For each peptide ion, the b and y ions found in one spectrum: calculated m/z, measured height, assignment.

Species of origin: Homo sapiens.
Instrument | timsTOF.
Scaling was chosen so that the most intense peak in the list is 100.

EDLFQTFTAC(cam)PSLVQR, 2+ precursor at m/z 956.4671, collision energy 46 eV
175.12 100 y1
358.16 50 b3
515.33 25 y4
602.36 41 y5
633.29 12 b5
699.41 40 y6
734.34 29 b6
859.45 52 y7
881.40 28 b7
930.48 14 y8
1031.53 31 y9
1178.60 37 y10
1279.65 6 y11
1407.70 25 y12

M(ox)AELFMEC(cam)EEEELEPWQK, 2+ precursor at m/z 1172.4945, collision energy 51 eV
348.12 100 b3
461.21 46 b4
558.30 26 y4
608.27 59 b5
687.35 70 y5
739.32 48 b6
800.43 62 y6
868.36 48 b7
929.47 45 y7
1157.43 22 b9
1187.56 80 y9

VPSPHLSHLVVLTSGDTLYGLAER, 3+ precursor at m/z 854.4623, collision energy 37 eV
375.20 42 y3
428.23 48 b8 2+
484.77 93 b9 2+
518.27 44 b5
534.30 71 b10 2+
545.30 51 y5
583.84 70 b11 2+
631.36 45 b6
640.38 28 b12 2+
690.90 100 b13 2+
698.36 61 y13 2+
708.37 6 y6
718.39 63 b7
734.42 15 b14 2+
747.89 33 y14 2+
820.44 31 b16 2+
821.45 16 y7
855.45 25 b8
870.97 31 b17 2+
922.50 23 y8
927.51 52 b18 2+
1009.04 23 b19 2+
1037.53 44 y9
1067.60 39 b10
1094.09 15 b21 2+
1094.55 31 y10
1129.61 54 b22 2+
1139.61 7 y21 2+
1166.67 45 b11
1181.58 43 y11
1282.63 37 y12

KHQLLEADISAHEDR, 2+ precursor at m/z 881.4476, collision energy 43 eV
266.16 44 b2
620.39 95 b5
627.28 45 y5
714.32 32 y6
749.43 22 b6
820.47 100 b7
827.40 60 y7
942.43 8 y8
1142.51 36 y10
1206.65 42 b11
1255.59 27 y11

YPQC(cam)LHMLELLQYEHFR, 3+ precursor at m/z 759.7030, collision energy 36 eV
389.18 44 b3
440.21 100 y6 2+
459.25 10 y3
586.77 42 b9 2+
588.29 39 y4
643.31 36 b10 2+
751.35 33 y5
763.88 32 b12 2+
799.36 36 b6
808.41 40 y12 2+
879.41 53 y6
930.40 11 b7
992.49 29 y7
1105.58 28 y8
1234.62 49 y9

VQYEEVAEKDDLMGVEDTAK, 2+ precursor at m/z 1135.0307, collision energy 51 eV
228.13 100 b2
319.20 44 y3
520.24 74 b4
563.27 39 y5
719.36 52 y7
748.35 41 b6
819.39 31 b7
1078.51 58 y10
1191.55 49 b10

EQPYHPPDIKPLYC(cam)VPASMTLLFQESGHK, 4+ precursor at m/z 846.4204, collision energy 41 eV
341.19 100 y3
343.17 55 y6 2+
416.70 88 y7 2+
428.23 50 y4
473.24 85 y8 2+
557.27 17 y5
655.28 64 b5
685.33 36 y6
752.34 72 b6
773.39 63 y14 2+
822.92 58 y15 2+
832.39 45 y7
919.45 42 b15 2+
945.48 30 y8
967.98 80 b16 2+
984.47 68 y17 2+
1058.56 17 y9
1077.50 8 b9
1112.53 54 b19 2+
1159.61 68 y10
1163.06 35 b20 2+
1205.59 45 b10
1276.14 51 b22 2+

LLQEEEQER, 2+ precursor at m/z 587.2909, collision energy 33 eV
304.16 17 y2
432.22 40 y3
484.28 7 b4
561.26 30 y4
613.32 26 b5
690.31 51 y5
819.35 95 y6
947.41 100 y7
1060.49 34 y8

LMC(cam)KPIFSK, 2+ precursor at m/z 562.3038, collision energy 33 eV
234.14 11 y2
245.13 39 b2
381.21 27 y3
405.16 22 b3
494.30 33 y4
533.26 7 b4
591.35 100 y5
630.31 18 b5
719.45 21 y6
743.39 10 b6
879.48 73 y7
890.46 20 b7
977.49 13 b8
1010.52 35 y8